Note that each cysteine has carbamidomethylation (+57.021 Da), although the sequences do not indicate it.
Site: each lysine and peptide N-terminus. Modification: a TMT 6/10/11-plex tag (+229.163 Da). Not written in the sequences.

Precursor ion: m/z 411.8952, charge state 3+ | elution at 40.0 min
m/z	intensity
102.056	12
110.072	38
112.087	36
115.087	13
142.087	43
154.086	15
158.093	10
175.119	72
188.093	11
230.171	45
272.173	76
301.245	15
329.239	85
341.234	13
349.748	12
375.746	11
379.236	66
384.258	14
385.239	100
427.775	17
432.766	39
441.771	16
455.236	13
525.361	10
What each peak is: 175.119 (y1 +R), 272.173 (y2 +P), 329.239 (b1 +V), 525.361 (b3 +PV), 341.234 (b4²⁺ +R), 158.093 (y1-NH3), 455.236 (y4-H3PO4), 432.766 (b6-H3PO4²⁺), 301.245 (a1), 379.236 (precursor-H3PO4³⁺), 112.087 (imm R-NH3), 230.171 (cleaved tag)
Best candidate: VPVRNS[Phospho]PR
How sure: 99%
Formula: C47[13C]4H90N16[15N]O16P
Intensity explained: 61%
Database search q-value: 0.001
Species: Mus musculus
Measured neutral mass: 1232.664 Da
Residues whose order the peaks leave open: P2-V3, N5-S6

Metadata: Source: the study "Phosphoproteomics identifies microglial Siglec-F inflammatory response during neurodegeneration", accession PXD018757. The material is from Mus musculus. Recorded for this sample: method: TMT labelled, phosphopeptide enrichment, LC-MS/MS. Protein digestion was performed with trypsin. How were the ions fragmented? By HCD.